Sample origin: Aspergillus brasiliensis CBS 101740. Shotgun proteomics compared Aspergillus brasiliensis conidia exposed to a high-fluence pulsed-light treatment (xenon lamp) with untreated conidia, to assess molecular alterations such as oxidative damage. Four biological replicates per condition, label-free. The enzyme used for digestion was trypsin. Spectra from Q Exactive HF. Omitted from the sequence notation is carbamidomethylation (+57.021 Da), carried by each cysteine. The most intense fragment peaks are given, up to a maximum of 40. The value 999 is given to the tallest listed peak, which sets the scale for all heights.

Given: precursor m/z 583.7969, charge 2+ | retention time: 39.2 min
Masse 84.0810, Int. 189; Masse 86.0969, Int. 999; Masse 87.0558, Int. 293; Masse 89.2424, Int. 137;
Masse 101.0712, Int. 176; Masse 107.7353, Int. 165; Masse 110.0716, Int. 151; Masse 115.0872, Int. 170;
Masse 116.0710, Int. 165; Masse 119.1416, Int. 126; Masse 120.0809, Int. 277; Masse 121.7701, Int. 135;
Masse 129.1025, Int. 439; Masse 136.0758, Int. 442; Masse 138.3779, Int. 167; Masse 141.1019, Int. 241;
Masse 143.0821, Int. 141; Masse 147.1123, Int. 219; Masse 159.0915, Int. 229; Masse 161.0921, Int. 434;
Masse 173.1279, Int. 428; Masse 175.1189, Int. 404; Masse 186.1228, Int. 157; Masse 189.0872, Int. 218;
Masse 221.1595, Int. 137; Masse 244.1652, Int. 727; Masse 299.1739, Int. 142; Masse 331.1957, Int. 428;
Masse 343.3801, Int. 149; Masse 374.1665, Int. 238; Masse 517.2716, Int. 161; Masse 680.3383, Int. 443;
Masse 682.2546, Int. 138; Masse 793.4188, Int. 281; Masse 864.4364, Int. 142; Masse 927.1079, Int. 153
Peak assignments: 147.11 (y1), 244.17 (y2), 331.20 (y3), 517.27 (y4), 680.34 (y5), 793.42 (y6), 189.09 (b2), 374.17 (b4), 129.10 (y1-H2O), 161.09 (a2), 84.08 (imm(K-NH3)), 86.10 (imm(L/I)), 87.06 (imm(N)), 136.08 (imm(Y)), 159.09 (imm(W))
ID: TSNAIYWSPK
P(correct): 0.99
Modifications: none | Molecular formula: C54H79N13O16 | Precursor error: +2.1 ppm | Matched intensity: 60% | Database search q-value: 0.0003 | Source protein: Eukaryotic translation initiation factor 3 subunit B (PRT1, A0A1L9UT52) | Location: 517-526 | Organism: Aspergillus brasiliensis | Neutral mass: 1165.579 Da | Residues the ladder does not order: T1-S2, N3-A4